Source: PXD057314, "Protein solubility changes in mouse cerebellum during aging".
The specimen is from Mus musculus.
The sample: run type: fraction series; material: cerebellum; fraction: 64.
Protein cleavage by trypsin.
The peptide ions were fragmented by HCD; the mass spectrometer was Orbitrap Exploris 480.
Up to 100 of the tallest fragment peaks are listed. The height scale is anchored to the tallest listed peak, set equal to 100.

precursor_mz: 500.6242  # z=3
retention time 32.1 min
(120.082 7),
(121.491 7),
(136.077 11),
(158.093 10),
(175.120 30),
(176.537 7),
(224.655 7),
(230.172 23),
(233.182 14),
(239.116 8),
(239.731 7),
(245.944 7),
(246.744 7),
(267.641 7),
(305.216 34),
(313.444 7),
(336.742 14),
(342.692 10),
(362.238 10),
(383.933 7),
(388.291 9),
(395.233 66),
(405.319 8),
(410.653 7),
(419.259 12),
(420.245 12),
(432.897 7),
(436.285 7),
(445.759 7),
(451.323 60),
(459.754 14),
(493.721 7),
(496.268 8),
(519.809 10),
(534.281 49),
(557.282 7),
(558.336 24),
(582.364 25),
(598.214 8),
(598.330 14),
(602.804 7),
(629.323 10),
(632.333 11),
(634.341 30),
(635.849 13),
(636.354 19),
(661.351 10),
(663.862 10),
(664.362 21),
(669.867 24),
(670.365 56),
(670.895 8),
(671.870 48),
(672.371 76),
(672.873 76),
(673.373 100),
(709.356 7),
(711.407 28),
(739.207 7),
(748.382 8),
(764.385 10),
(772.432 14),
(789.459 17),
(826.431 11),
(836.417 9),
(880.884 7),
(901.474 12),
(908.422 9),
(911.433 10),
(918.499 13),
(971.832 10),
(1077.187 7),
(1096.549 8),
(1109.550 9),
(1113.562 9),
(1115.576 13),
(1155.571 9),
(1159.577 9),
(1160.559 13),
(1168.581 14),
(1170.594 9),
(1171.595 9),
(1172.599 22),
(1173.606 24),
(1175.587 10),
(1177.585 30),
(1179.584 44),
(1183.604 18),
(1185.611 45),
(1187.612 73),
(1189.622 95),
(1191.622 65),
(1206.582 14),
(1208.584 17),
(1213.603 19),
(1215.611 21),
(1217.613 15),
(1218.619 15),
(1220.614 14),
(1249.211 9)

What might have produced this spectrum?
[+304.2071]-NRVDEMK[+304.2071] [98%]

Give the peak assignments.
395.233 b4 2+
451.323 y1
305.216 intact tag
711.407 y3
582.364 y2
558.336 b2-NH3
789.459 b4
459.754 b5 2+
772.432 b4-NH3
918.499 b5
901.474 b5-NH3
419.259 b1
826.431 y4